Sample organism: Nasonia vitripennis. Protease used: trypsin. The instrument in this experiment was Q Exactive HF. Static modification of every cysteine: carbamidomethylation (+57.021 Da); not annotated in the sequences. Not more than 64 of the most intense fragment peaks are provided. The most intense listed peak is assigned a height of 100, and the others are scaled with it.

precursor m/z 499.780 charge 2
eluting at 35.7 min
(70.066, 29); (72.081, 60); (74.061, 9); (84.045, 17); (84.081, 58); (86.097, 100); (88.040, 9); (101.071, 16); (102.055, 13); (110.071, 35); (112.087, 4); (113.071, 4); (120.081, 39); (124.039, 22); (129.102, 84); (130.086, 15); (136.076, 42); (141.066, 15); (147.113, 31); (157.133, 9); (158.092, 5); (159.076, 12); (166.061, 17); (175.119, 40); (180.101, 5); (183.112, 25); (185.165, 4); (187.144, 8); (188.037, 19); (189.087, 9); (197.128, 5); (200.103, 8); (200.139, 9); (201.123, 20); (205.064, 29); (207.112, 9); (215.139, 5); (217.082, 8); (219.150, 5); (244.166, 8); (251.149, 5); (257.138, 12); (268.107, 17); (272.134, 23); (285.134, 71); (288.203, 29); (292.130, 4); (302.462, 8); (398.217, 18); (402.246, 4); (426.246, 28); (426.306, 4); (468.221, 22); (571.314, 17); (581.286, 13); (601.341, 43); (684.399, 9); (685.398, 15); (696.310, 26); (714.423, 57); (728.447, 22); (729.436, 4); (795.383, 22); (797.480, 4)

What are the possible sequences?
FHLAQGLGR (99%)

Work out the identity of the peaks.
imm L/I 86.097, b2 285.134, y7 714.423, y6 601.341, y1 175.119, imm F 120.081, imm H 110.071, y8 2+ 426.246, b3 398.217, imm Q-NH3 84.045, imm Q 101.071, a2 257.138, y1-NH3 158.092, y4 402.246, imm R-NH3 112.087